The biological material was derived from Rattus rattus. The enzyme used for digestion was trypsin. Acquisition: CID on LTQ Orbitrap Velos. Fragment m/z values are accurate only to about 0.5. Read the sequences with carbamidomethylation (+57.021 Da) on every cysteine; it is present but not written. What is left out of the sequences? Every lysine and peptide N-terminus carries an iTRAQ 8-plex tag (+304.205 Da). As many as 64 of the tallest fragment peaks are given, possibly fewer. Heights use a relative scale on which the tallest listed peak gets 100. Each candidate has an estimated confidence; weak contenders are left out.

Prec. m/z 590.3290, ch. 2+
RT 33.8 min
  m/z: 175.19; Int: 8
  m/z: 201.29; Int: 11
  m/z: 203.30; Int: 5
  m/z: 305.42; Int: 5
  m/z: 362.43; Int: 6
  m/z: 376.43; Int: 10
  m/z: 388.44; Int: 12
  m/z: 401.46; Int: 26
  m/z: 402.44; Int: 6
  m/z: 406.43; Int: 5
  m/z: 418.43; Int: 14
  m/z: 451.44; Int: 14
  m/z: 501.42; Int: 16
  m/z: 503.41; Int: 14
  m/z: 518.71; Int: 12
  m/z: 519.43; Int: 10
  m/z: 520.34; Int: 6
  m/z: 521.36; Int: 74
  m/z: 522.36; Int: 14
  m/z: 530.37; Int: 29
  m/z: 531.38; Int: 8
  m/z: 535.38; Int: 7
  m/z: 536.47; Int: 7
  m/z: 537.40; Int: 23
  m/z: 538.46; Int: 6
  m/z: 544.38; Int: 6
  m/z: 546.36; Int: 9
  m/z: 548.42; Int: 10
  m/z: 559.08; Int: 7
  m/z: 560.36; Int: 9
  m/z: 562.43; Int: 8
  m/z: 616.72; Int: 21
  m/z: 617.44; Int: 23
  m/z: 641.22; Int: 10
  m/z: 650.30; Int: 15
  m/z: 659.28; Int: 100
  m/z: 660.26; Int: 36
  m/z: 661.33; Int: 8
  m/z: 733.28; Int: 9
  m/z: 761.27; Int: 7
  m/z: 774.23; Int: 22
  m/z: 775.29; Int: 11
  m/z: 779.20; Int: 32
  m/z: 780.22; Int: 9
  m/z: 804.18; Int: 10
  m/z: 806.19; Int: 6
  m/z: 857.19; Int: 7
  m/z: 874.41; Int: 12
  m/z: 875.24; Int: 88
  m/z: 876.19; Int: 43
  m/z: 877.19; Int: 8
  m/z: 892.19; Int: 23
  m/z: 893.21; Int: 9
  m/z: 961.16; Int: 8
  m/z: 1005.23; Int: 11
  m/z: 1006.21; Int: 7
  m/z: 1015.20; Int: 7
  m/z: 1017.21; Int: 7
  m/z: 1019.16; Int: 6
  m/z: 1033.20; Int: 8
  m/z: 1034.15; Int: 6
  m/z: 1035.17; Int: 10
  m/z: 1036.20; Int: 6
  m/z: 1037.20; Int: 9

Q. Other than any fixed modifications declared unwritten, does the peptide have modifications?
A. No, none.

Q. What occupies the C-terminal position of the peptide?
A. Arginine, i.e. R.

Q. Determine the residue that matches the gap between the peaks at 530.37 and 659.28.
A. The interval measures 128.91 and matches glutamate (E), residue mass 129.04.

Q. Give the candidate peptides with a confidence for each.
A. TDEELLR, very high

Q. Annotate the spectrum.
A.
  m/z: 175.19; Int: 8 y1
  m/z: 201.29; Int: 11 n/a
  m/z: 203.30; Int: 5 n/a
  m/z: 305.42; Int: 5 n/a
  m/z: 362.43; Int: 6 n/a
  m/z: 376.43; Int: 10 n/a
  m/z: 388.44; Int: 12 n/a
  m/z: 401.46; Int: 26 n/a
  m/z: 402.44; Int: 6 n/a
  m/z: 406.43; Int: 5 n/a
  m/z: 418.43; Int: 14 n/a
  m/z: 451.44; Int: 14 n/a
  m/z: 501.42; Int: 16 n/a
  m/z: 503.41; Int: 14 n/a
  m/z: 518.71; Int: 12 n/a
  m/z: 519.43; Int: 10 n/a
  m/z: 520.34; Int: 6 n/a
  m/z: 521.36; Int: 74 b2
  m/z: 522.36; Int: 14 b2 M+1
  m/z: 530.37; Int: 29 y4
  m/z: 531.38; Int: 8 y4 M+1
  m/z: 535.38; Int: 7 n/a
  m/z: 536.47; Int: 7 n/a
  m/z: 537.40; Int: 23 n/a
  m/z: 538.46; Int: 6 n/a
  m/z: 544.38; Int: 6 n/a
  m/z: 546.36; Int: 9 n/a
  m/z: 548.42; Int: 10 n/a
  m/z: 559.08; Int: 7 n/a
  m/z: 560.36; Int: 9 n/a
  m/z: 562.43; Int: 8 n/a
  m/z: 616.72; Int: 21 n/a
  m/z: 617.44; Int: 23 n/a
  m/z: 641.22; Int: 10 y5-H2O
  m/z: 650.30; Int: 15 b3
  m/z: 659.28; Int: 100 y5
  m/z: 660.26; Int: 36 y5 M+1
  m/z: 661.33; Int: 8 n/a
  m/z: 733.28; Int: 9 n/a
  m/z: 761.27; Int: 7 b4-H2O
  m/z: 774.23; Int: 22 y6
  m/z: 775.29; Int: 11 y6 M+1
  m/z: 779.20; Int: 32 b4
  m/z: 780.22; Int: 9 b4 M+1
  m/z: 804.18; Int: 10 n/a
  m/z: 806.19; Int: 6 n/a
  m/z: 857.19; Int: 7 n/a
  m/z: 874.41; Int: 12 b5-H2O
  m/z: 875.24; Int: 88 n/a
  m/z: 876.19; Int: 43 n/a
  m/z: 877.19; Int: 8 n/a
  m/z: 892.19; Int: 23 b5
  m/z: 893.21; Int: 9 b5 M+1
  m/z: 961.16; Int: 8 n/a
  m/z: 1005.23; Int: 11 n/a
  m/z: 1006.21; Int: 7 n/a
  m/z: 1015.20; Int: 7 n/a
  m/z: 1017.21; Int: 7 n/a
  m/z: 1019.16; Int: 6 n/a
  m/z: 1033.20; Int: 8 n/a
  m/z: 1034.15; Int: 6 n/a
  m/z: 1035.17; Int: 10 n/a
  m/z: 1036.20; Int: 6 n/a
  m/z: 1037.20; Int: 9 n/a

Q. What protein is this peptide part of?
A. RNA pseudouridine synthase domain containing 2 (Rpusd2, D4ACD4, Rattus norvegicus), residues 435 to 441.

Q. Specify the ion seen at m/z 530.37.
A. mz=530.37; ion=y4; description=the last 4 residues (ELLR), charge 1+

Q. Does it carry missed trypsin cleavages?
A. None were missed.

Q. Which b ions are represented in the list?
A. b2, b3, b4 and b5.